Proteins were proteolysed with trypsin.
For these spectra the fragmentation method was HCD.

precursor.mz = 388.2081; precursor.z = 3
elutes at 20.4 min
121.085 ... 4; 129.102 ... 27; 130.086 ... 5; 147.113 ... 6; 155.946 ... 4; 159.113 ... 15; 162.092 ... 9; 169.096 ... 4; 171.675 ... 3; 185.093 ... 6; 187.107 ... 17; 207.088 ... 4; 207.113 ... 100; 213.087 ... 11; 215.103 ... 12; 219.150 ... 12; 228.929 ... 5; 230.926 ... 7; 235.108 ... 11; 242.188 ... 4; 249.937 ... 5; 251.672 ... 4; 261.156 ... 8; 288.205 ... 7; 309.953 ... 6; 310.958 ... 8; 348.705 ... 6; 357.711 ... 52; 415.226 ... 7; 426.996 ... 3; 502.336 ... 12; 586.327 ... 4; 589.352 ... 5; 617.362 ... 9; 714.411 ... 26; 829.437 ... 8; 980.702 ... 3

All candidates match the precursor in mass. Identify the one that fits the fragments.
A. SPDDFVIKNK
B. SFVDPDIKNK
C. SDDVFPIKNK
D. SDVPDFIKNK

(B)

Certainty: secure, 99%
Labelled peaks: 129.102 = y1-H2O; 130.086 = y1-NH3; 147.113 = y1; 185.093 = internal DP-CO; 187.107 = internal VD-CO; 207.113 = a2; 213.087 = internal DP; 215.103 = internal VD; 235.108 = b2; 242.188 = internal IK; 251.672 = y4^2; 261.156 = y2; 348.705 = y6-H2O^2; 357.711 = y6^2; 415.226 = y7^2; 502.336 = y4; 617.362 = y5; 714.411 = y6; 829.437 = y7